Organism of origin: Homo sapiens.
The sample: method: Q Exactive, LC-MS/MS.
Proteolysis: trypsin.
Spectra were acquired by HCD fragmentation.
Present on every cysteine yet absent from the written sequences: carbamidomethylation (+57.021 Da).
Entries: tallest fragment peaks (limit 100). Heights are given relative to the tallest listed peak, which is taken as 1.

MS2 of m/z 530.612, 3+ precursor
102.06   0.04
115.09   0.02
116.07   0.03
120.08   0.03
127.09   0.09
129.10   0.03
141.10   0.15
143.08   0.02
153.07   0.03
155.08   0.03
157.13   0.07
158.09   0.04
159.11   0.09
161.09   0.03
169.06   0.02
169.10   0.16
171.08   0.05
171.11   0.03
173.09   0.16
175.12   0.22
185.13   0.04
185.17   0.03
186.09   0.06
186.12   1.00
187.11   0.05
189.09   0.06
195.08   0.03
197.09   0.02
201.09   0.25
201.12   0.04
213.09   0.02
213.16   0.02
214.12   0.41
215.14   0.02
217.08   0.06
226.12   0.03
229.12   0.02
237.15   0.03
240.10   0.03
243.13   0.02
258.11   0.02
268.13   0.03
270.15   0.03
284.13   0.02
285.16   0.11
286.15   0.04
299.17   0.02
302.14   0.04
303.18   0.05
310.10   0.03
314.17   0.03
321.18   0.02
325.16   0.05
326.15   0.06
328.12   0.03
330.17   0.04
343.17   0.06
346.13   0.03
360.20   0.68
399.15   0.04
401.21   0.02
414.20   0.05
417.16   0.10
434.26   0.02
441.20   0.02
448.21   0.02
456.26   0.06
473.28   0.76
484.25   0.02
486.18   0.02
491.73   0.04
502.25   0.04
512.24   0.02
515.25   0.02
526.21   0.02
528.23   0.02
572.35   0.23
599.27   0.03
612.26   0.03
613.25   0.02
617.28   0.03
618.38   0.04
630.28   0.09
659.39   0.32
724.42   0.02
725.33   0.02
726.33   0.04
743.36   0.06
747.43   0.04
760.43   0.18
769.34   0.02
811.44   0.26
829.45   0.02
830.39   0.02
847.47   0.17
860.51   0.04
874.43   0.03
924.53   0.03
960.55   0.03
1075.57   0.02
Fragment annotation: imm E at 102.06 | y1-NH3 at 158.09 | int(SV-CO) at 159.11 | int(ST-CO) at 161.09 | int(SV-H2O) at 169.10 | int(ST-H2O) at 171.08 | int(VA) at 171.11 | int(AE-CO) at 173.09 | y1 at 175.12 | int(VL-CO) at 185.17 | int(GQ) at 186.09 | a2 at 186.12 | int(SV) at 187.11 | int(ST) at 189.09 | b2-NH3 at 197.09 | int(AE) at 201.09 | int(LS) at 201.12 | int(VL) at 213.16 | b2 at 214.12 | int(TD) at 217.08 | int(DL) at 229.12 | y4^2 at 237.15 | b3-NH3 at 268.13 | int(AET-H2O) at 284.13 | b3 at 285.16 | y2-NH3 at 286.15 | int(LGQ) at 299.17 | int(AET) at 302.14 | y2 at 303.18 | int(ETD-H2O) at 328.12 | int(TDL) at 330.17 | y3-NH3 at 343.17 | int(ETD) at 346.13 | y3 at 360.20 | int(VAET) at 401.21 | b4 at 414.20 | int(AETD) at 417.16 | y4-NH3 at 456.26 | y4 at 473.28 | b5 at 515.25 | y5 at 572.35 | b6-H2O at 612.26 | b6-NH3 at 613.25 | b6 at 630.28 | y6 at 659.39 | b7-NH3 at 726.33 | b7 at 743.36 | y7 at 760.43 | y8-H2O at 829.45 | b8 at 830.39 | y8 at 847.47 | y9 at 960.55 | y10 at 1075.57
Peptide: NVAETDLSTSVLGQR (0.99)
Chemical formula: C65H112N20O26
Calculated mass: 1588.8057 Da
From protein: 2-Hydroxyacid oxidase 1 (HAO1, Q9UJM8)
Neutral mass: 1588.814 Da
Residues whose order the peaks leave open: N1-V2